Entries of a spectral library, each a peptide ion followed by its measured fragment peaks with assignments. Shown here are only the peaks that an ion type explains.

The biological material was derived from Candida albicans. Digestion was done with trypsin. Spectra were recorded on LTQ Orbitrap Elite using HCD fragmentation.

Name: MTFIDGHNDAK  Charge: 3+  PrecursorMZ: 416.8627
	104.054 = 47.8% M immonium
	110.072 = 31.5% H immonium
	120.082 = 100.0% F immonium
	129.103 = 82.3% y1-H2O
	130.087 = 43.7% y1-NH3
	147.113 = 63.1% y1
	201.124 = 29.9% y2-NH3
	205.101 = 16.2% a2
	218.151 = 28.5% y2
	424.159 = 10.2% DGHN internal
	447.222 = 9.3% y4
	641.303 = 12.6% y6
	756.330 = 24.8% y7
	869.414 = 11.4% y8
Reliability: near certain

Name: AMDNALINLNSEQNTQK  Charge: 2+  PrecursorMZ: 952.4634
	101.072 = 28.9% Q immonium
	129.103 = 22.3% y1-H2O
	147.114 = 22.1% y1
	175.091 = 27.9% a2
	186.088 = 13.4% NA internal
	203.086 = 16.5% b2
	230.079 = 24.7% DN internal
	299.173 = 19.7% NAL internal
	301.116 = 38.3% DNA internal
	372.151 = 17.1% EQN internal
	376.223 = 22.5% y3
	414.201 = 15.7% DNAL internal
	432.157 = 20.0% b4
	486.170 = 29.0% b5-NH3
	490.261 = 18.7% y4
	503.195 = 59.5% b5
	599.253 = 26.1% b6-NH3
	616.280 = 23.4% b6
	618.322 = 19.9% y5
	834.399 = 30.1% y7
	948.442 = 46.4% y8
	1061.530 = 28.3% y9
	1158.548 = 23.5% y10-NH3
	1175.572 = 100.0% y10
	1271.634 = 16.3% y11-NH3
	1288.657 = 65.1% y11
	1401.746 = 30.4% y12
Reliability: near certain

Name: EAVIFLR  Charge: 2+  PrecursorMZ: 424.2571
	102.056 = 18.6% a1
	120.082 = 71.8% F immonium
	158.093 = 16.2% y1-NH3
	173.093 = 37.4% a2
	175.120 = 81.0% y1
	183.077 = 18.7% b2-H2O
	201.088 = 27.7% b2
	271.178 = 17.9% y2-NH3
	288.204 = 29.1% y2
	418.247 = 9.4% y3-NH3
	435.274 = 100.0% y3
	548.359 = 80.9% y4
	647.427 = 30.6% y5
Reliability: near certain

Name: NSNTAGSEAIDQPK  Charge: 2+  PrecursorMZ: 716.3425
	129.103 = 38.9% y1-H2O
	147.114 = 29.1% y1
	174.088 = 33.6% a2
	185.057 = 13.6% b2-NH3
	202.084 = 83.8% b2
	216.099 = 31.6% NT internal
	226.156 = 11.2% y2-H2O
	244.167 = 78.1% y2
	298.116 = 11.1% b3-H2O
	316.127 = 22.2% b3
	345.144 = 13.4% AGSE internal
	354.215 = 22.5% y3-H2O
	355.199 = 39.4% y3-NH3
	372.227 = 25.5% y3
	399.165 = 26.0% b4-H2O
	417.175 = 21.8% b4
	487.254 = 40.3% y4
	600.342 = 19.8% y5
	671.374 = 33.6% y6
	800.420 = 19.2% y7
	887.452 = 23.8% y8
	944.474 = 100.0% y9
	1015.510 = 65.8% y10
	1116.558 = 31.6% y11
	1230.609 = 11.5% y12
Reliability: near certain

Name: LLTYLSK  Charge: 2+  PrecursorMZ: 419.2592
	129.103 = 100.0% y1-H2O
	130.087 = 56.7% y1-NH3
	136.077 = 66.1% Y immonium
	147.114 = 75.3% y1
	199.182 = 64.6% a2
	234.146 = 54.4% y2
	347.232 = 25.5% y3
	611.344 = 33.2% y5
Reliability: near certain

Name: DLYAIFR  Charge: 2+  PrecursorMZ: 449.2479
	112.088 = 1.7% R-NH3 immonium
	120.082 = 13.5% F immonium
	136.077 = 70.9% Y immonium
	157.134 = 2.8% AI-CO internal
	158.093 = 5.6% y1-NH3
	175.120 = 21.4% y1
	185.129 = 2.3% AI internal
	201.125 = 100.0% a2
	207.114 = 8.7% YA-CO internal
	229.119 = 12.6% b2
	233.166 = 3.3% IF-CO internal
	235.109 = 10.0% YA internal
	261.161 = 2.0% IF internal
	305.162 = 16.5% y2-NH3
	322.189 = 10.8% y2
	348.194 = 2.7% LYA internal
	392.183 = 2.0% b3
	418.248 = 3.4% y3-NH3
	435.274 = 16.3% y3
	489.287 = 1.4% y4-NH3
	506.312 = 45.6% y4
	652.352 = 2.4% y5-NH3
	669.376 = 50.9% y5
Reliability: near certain